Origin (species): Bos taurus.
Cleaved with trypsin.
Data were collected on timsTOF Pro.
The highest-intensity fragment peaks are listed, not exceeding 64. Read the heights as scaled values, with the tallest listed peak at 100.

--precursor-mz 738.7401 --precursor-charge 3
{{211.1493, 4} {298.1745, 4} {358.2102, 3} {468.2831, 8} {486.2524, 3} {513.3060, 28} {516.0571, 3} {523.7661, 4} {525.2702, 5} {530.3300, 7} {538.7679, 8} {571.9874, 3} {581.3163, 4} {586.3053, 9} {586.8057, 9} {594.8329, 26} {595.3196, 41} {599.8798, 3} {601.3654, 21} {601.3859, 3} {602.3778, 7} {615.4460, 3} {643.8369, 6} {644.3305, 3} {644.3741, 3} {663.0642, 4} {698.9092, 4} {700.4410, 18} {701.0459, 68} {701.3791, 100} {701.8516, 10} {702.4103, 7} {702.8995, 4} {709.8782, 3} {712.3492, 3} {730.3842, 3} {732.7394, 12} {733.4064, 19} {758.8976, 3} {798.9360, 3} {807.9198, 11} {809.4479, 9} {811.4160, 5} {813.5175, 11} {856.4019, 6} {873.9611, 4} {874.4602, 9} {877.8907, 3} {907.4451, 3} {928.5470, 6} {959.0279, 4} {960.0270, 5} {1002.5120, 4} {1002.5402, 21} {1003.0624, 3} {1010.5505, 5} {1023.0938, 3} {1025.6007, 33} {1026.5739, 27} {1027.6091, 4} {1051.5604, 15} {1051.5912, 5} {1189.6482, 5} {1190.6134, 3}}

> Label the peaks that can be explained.
530.33	y4
601.37	y5 +A
700.44	y6 +V
813.52	y7 +L
928.55	y8 +D
1025.60	y9 +P
513.31	y9++
594.83	y10++ +Y
702.41	y12++ +SK
809.45	y14++ +DV
873.96	y15++ +E
959.03	y17++ +GL
1002.54	y18++ +S
701.05	y19+++ +P
298.17	b3 +LPS
468.28	b5 +GL
712.35	b7 +ED
811.42	b8 +V
595.32	b11++ +SKY
643.84	b12++ +P
586.31	b11-H2O++
586.81	b11-NH3++
732.74	p-H2O+++
701.38	y19+++ isotope

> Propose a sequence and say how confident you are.
LPSGLEDVSKYPDLVAELLR
Confidence: near certain